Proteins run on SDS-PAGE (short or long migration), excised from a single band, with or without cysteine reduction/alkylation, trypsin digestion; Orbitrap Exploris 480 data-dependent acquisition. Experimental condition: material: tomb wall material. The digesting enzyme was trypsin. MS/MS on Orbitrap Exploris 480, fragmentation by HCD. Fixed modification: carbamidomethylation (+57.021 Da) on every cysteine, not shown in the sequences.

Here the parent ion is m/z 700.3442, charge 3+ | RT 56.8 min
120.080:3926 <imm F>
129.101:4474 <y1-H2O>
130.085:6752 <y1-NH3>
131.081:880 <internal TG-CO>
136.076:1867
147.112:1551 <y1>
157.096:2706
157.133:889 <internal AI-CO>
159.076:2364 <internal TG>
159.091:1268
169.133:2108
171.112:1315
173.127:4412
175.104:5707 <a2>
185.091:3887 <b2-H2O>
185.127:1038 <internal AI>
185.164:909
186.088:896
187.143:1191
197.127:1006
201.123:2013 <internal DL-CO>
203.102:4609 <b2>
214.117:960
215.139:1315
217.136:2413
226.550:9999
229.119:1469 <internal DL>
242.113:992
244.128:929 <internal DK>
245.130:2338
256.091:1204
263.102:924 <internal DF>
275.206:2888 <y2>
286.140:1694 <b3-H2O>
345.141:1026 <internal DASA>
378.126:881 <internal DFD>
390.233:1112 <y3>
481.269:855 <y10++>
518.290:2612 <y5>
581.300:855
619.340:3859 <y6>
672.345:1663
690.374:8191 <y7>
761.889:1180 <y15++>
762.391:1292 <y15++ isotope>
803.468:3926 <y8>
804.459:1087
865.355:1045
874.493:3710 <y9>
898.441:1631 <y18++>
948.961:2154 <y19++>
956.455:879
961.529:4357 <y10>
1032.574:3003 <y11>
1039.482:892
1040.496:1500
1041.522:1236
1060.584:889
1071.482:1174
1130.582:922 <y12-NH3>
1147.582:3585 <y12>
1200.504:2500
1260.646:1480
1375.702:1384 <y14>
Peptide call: TTTGTDFDLDASAIATGADKK
Estimated confidence: 99%
Also possible: none found
Chemical formula: C88H143N23O36; Precursor mass error: +2.0 ppm; Intensity explained: 64%; Cleavages seen: 15 of 20; Observed mass: 2098.011 Da